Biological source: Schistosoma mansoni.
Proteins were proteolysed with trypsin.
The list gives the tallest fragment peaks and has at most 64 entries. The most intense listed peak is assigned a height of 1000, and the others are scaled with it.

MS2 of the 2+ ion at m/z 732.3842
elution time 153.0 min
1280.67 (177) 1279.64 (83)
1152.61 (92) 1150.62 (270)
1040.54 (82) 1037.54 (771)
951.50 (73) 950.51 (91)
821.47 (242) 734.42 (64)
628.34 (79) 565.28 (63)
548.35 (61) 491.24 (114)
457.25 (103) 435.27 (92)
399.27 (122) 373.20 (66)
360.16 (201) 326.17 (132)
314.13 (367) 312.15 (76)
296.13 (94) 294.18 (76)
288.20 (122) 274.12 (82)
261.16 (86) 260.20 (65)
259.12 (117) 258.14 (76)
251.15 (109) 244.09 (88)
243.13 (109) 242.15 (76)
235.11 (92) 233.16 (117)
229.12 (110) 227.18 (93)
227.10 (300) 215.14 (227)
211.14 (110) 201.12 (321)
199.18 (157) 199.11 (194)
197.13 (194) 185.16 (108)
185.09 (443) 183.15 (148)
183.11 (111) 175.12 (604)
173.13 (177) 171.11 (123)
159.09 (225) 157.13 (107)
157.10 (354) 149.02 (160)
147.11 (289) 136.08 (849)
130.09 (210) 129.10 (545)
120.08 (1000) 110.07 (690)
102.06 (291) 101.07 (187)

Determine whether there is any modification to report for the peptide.
No, none.

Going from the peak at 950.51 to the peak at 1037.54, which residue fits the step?
The gap is 87.03, which matches serine (S), residue mass 87.03.

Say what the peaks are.
175.12 [y1 +R], 288.20 [y2 +L], 435.27 [y3 +F], 548.35 [y4 +I], 821.47 [y6 +SW], 950.51 [y7 +E], 1037.54 [y8 +S], 1150.62 [y9 +L], 185.09 [b2 +SP], 314.13 [b3 +E], 296.13 [b3-H2O], 157.10 [a2], 102.06 [imm(E)], 120.08 [imm(F)], 159.09 [imm(W)]

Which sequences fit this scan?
{"SPELSESWIFLR": "probable, 90%"}

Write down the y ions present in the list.
y1, y2, y3, y4, y6, y7, y8 and y9.

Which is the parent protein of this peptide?
Ubiquinone biosynthesis protein (A0A3Q0KEM3), residues 254 to 265.

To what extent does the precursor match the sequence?
The error is +5.6 ppm relative to the theoretical m/z of 732.3801.

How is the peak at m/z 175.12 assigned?
m/z 175.12 is labelled y1, which refers to the last residue (R), charge 1+.